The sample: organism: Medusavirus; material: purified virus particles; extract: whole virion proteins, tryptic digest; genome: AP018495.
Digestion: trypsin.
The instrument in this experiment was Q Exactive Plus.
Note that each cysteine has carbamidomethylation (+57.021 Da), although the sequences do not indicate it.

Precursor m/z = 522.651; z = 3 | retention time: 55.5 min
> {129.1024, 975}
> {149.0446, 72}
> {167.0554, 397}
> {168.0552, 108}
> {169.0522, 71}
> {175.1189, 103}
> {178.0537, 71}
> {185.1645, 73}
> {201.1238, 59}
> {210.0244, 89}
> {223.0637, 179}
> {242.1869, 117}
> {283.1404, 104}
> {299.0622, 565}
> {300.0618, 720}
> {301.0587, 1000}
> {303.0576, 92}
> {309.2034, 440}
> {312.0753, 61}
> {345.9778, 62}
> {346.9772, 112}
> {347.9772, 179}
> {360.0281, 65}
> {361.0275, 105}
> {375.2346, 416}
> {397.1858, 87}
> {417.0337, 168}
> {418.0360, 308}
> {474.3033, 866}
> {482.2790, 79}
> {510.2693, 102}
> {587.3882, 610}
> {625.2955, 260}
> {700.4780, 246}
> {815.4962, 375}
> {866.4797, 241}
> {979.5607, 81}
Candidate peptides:
1. LKPGQNIDILVTVR	99%
Modified residues: none; Theoretical neutral mass: 1564.9301 Da; Intensity explained: 37%; Cleavages seen: 7 of 13; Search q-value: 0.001; Measured neutral mass: 1564.931 Da; Residues the ladder does not order: L1-K2, P3-I7, T12-V13
Explained peaks:
175.12	y1
242.19	b2
283.14	internal PGQ
375.23	y3
397.19	internal PGQN
474.30	y4
510.27	internal PGQNI
587.39	y5
625.30	internal PGQNID
700.48	y6
815.50	y7
866.48	b8
979.56	b9